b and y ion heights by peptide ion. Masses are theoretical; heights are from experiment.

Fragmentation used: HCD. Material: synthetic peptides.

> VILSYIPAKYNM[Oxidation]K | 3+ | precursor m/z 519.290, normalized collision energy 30
147.113[2%][y1] 213.160[30%][b2] 294.148[1%][y2]
408.191[4%][y3] 434.223[31%][y7^2+] 490.765[8%][y8^2+]
571.254[5%][y4] 572.297[4%][y9^2+] 615.813[19%][y10^2+]
672.355[36%][y11^2+] 699.349[5%][y5] 728.897[4%][y12^2+]
770.387[4%][y6] 867.439[100%][y7] 980.523[6%][y8]
1143.587[3%][y9] 1230.619[2%][y10]

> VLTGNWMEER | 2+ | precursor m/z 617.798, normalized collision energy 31
175.119[10%][y1] 213.160[34%][b2] 304.162[14%][y2]
314.207[4%][b3] 432.687[1%][y6^2+] 433.204[12%][y3]
511.722[4%][y8^2+] 564.245[24%][y4] 568.264[2%][y9^2+]
750.324[21%][y5] 864.367[12%][y6] 921.388[38%][y7]
1022.436[100%][y8] 1135.520[8%][y9]

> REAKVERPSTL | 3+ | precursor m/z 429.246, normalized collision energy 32
132.102[57%][y1] 233.150[14%][y2] 243.145[7%][b4^2+]
286.151[36%][b2] 292.679[29%][b5^2+] 357.188[48%][b3]
401.227[2%][y7^2+] 417.234[21%][y4] 435.251[34%][b7^2+]
465.274[3%][y8^2+] 483.778[6%][b8^2+] 485.283[100%][b4]
500.793[3%][y9^2+] 527.294[37%][b9^2+] 573.336[26%][y5]
577.817[65%][b10^2+] 584.352[4%][b5] 702.378[98%][y6]
713.394[6%][b6] 801.446[54%][y7] 929.541[2%][y8]
1000.579[1%][y9]

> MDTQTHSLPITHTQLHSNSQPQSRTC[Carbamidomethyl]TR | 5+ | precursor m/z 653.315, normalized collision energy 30
175.119[5%][y1] 247.075[35%][b2] 348.122[5%][b3]
401.163[5%][b7^2+] 503.248[27%][y8^2+] 506.232[12%][b9^2+]
520.243[15%][y13^3+] 531.256[2%][b14^3+] 537.245[2%][y4]
567.278[10%][y9^2+] 610.794[20%][y10^2+] 634.306[40%][y16^3+]
667.815[35%][y11^2+] 679.993[55%][y17^3+] 693.346[15%][y5]
711.331[75%][y12^2+] 713.675[62%][y18^3+] 751.370[27%][y19^3+]
779.861[100%][y13^2+] 780.378[65%][y6] 783.721[75%][y20^3+]
801.320[12%][b7] 821.415[15%][y21^3+] 836.403[27%][y14^2+]
850.426[25%][y22^3+] 852.922[5%][b15^2+] 896.112[10%][y23^3+]
900.432[32%][y15^2+] 914.404[25%][b8] 929.795[5%][y24^3+]
950.956[35%][y16^2+] 1019.485[10%][y17^2+] 1070.009[10%][y18^2+]
1175.078[5%][y20^2+]

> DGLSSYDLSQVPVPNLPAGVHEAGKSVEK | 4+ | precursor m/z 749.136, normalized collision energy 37
147.113[12%][y1] 173.056[8%][b2] 276.155[17%][y2]
286.140[25%][b3] 373.172[13%][b4] 375.224[3%][y3]
460.204[5%][b5] 462.256[27%][y4] 492.759[8%][y9^2+]
544.962[10%][y16^3+] 570.804[5%][y11^2+] 606.323[10%][y12^2+]
623.267[5%][b6] 647.372[10%][y6] 654.849[73%][y13^2+]
711.391[22%][y14^2+] 718.409[25%][y7] 738.294[20%][b7]
768.412[10%][y15^2+] 816.939[100%][y16^2+] 847.452[33%][y8]
851.378[15%][b8] 914.999[5%][y18^2+] 938.410[3%][b9]
984.511[35%][y9] 1066.469[3%][b10] 1083.579[5%][y10]
1140.601[13%][y11] 1165.537[8%][b11] 1211.638[10%][y12]
1308.691[97%][y13] 1632.870[7%][y16]

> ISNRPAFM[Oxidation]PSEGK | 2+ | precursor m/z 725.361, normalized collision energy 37
147.113[32%][y1] 201.123[8%][b2] 204.134[100%][y2]
315.166[41%][b3] 333.177[23%][y3] 393.716[6%][b7^2+]
420.209[18%][y4] 467.234[19%][b8^2+] 471.267[38%][b4]
517.262[75%][y5] 639.357[14%][b6] 664.297[4%][y6]
668.819[3%][y12^2+] 786.426[62%][b7] 933.461[45%][b8]
979.455[8%][y9] 1117.546[4%][b10] 1246.589[8%][b11]
1303.610[3%][b12]

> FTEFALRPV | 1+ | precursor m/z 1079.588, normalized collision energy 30
215.139[12%][y2] 371.240[12%][y3] 378.166[23%][b3]
525.234[17%][b4] 596.271[16%][b5] 702.430[58%][y6]
709.356[16%][b6] 865.457[100%][b7]

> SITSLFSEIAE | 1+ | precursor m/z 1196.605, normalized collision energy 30
148.060[5%][y1] 201.123[74%][b2] 219.098[18%][y2]
302.171[100%][b3] 332.182[13%][y3] 389.203[66%][b4]
502.287[79%][b5] 548.256[18%][y5] 649.356[61%][b6]
695.325[5%][y6] 736.388[21%][b7] 865.430[37%][b8]
978.514[13%][b9] 1049.551[3%][b10]

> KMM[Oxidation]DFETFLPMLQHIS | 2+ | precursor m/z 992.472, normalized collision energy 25
110.071[11%][immonium H] 219.134[2%][y2] 260.143[2%][b2]
356.193[28%][y3] 407.178[3%][b3] 484.251[8%][y4]
522.205[10%][b4] 597.336[4%][y5] 669.273[4%][b5]
798.316[7%][b6] 825.429[49%][y7] 883.409[72%][b14^2+]
899.364[4%][b7] 928.425[3%][y15^2+] 938.513[11%][y8]
939.951[100%][b15^2+] 1046.432[11%][b8] 1085.581[5%][y9]
1159.516[34%][b9] 1186.629[7%][y10] 1315.672[3%][y11]
1462.740[2%][y12]

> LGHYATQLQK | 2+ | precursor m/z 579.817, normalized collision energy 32
147.113[28%][y1] 171.113[3%][b2] 275.171[19%][y2]
308.172[82%][b3] 386.193[7%][b7^2+] 388.255[18%][y3]
442.735[3%][b8^2+] 471.235[17%][b4] 494.764[100%][y8^2+]
516.314[6%][y4] 523.275[39%][y9^2+] 542.272[17%][b5]
617.362[21%][y5] 643.320[8%][b6] 688.399[54%][y6]
771.378[29%][b7] 851.462[70%][y7] 884.462[16%][b8]
988.521[3%][y8] 1012.521[5%][b9] 1045.542[3%][y9]

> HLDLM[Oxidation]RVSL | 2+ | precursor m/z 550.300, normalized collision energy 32
110.071[100%][immonium H] 132.102[2%][y1] 219.134[5%][y2]
251.150[76%][b2] 313.652[1%][b5^2+] 366.177[12%][b3]
391.703[10%][b6^2+] 441.237[5%][b7^2+] 474.303[2%][y4]
479.261[4%][b4] 484.753[7%][b8^2+] 621.339[6%][y5]
734.423[13%][y6] 849.450[73%][y7] 962.534[33%][y8]